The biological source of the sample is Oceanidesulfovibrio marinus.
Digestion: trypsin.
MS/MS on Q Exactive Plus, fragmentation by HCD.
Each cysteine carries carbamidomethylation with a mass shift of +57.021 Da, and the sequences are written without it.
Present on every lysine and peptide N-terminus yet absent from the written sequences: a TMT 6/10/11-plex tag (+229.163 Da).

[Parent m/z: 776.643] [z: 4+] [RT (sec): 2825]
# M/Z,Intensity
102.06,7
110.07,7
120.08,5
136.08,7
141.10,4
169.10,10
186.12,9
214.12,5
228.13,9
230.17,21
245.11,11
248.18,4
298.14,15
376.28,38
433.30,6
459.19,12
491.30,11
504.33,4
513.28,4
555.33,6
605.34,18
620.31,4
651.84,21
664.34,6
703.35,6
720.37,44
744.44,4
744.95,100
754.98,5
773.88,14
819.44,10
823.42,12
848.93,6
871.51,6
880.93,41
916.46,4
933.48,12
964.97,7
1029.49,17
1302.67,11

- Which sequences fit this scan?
  PLDYLGHYNPM[Oxidation]VDPAEINVDNDK
Reliability: high
Runners-up: none found

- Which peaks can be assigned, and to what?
  y1 376.28, y2 491.30, y3 605.34, y4 720.37, y5 819.44, y6 933.48, b3 555.33, b7++ 513.28, b9 1302.67, b9++ 651.84, b11++ 773.88, b12++ 823.42, b13++ 880.93, b15++ 964.97, b16++ 1029.49, y4-NH3 703.35, y6-NH3 916.46, int(PA-CO) 141.10, int(PA) 169.10, int(NV-CO) 186.12, int(NV) 214.12, int(IN) 228.13, int(PAE) 298.14, int(PM[Oxidation]VD) 459.19, immonium E 102.06, immonium H 110.07, immonium Y 136.08, whole tag 230.17

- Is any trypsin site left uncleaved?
  No site was missed.

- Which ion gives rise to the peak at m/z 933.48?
  The peak at m/z 933.48 comes from y6, that is, the last 6 residues (NVDNDK), charge 1+.

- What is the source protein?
  Small ribosomal subunit protein bS16 (rpsP, A0A6P1ZKR2), residues 33 to 55.

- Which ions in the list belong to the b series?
  b3, b7, b9, b11, b12, b13, b15 and b16.